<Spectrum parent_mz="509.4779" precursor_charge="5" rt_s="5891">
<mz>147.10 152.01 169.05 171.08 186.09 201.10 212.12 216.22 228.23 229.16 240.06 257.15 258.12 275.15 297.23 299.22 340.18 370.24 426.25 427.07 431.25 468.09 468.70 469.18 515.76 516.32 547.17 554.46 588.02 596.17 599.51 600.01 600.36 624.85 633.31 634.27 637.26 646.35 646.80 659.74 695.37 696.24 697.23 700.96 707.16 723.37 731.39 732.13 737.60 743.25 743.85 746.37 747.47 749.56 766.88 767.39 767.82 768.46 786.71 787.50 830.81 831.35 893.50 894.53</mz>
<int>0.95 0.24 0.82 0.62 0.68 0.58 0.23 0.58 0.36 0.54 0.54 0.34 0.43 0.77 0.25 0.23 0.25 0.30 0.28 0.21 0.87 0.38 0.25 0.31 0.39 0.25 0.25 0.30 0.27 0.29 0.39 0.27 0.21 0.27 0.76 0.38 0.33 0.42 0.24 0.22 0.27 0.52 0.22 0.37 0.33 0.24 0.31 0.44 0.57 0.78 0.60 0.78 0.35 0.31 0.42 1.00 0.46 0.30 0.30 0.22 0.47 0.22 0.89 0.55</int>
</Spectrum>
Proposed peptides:
- IGQQEVEVKAAVFNHFISDGVKK (confidence 99%)
Precursor mass error: -0.5 ppm; Matched intensity: 40%; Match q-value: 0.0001; Protein match: Complement C3 (C3, P01027); Position in protein: 905-927; Organism: Mus musculus; Measured neutral mass: 2542.353 Da
Peak annotations:
y14(2+) 767.39
y1 147.10
y8 893.50
y4 431.25
y7 746.37
y2 275.15
y6 633.31
b2 171.08
y8 M+1 894.53
y12(2+) 696.24
y15(2+) 830.81
y11(2+) 646.35
y6 M+1 634.27
y7 M+1 747.47
y2-H2O 257.15
y13(2+) 731.39
y15(3+) 554.46
b16(3+) 600.01
b3 299.22

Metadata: Organism(s): Mus musculus. Cleavage enzyme: trypsin. Fragment m/z values are accurate only to about 0.5.